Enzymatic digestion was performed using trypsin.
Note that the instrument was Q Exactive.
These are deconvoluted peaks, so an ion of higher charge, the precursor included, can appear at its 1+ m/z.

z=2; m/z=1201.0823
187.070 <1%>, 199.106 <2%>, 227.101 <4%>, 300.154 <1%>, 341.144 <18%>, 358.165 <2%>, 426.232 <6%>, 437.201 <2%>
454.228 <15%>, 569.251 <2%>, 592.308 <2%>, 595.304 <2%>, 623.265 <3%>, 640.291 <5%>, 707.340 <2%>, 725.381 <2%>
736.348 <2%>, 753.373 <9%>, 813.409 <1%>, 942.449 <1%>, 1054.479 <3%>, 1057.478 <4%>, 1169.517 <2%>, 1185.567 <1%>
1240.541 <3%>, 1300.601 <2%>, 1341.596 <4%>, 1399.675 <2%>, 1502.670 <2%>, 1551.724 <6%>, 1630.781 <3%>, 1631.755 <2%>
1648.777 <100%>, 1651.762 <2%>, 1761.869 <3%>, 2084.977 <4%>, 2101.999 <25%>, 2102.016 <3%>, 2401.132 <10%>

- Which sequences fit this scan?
  DAIPENLPPLTADFAEDKDVCK
ID confidence: 99%

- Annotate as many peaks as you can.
  1648.78 y15
341.14 internal PEN
454.23 internal IPEN
2401.13 precursor
753.37 b7
1551.72 y14
640.29 b6
1341.60 y12
227.10 internal PE
2084.98 y19-NH3
1630.78 y15-H2O
1054.48 y9
1761.87 y16
2102.02 y19
623.27 b6-NH3
1240.54 y11
595.30 internal PPLTAD
707.34 y6
736.35 b7-NH3
199.11 internal PE-CO
1169.52 y10
1631.76 y15-NH3
592.31 y5
725.38 a7
187.07 b2
300.15 b3

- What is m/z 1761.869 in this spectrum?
  m/z 1761.869 is assigned as y16, that is, the last 16 residues (LPPLTADFAEDKDVCK), charge 1+.

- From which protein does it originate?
  Albumin (ALB, P02769, Bos taurus), residues 319 to 340.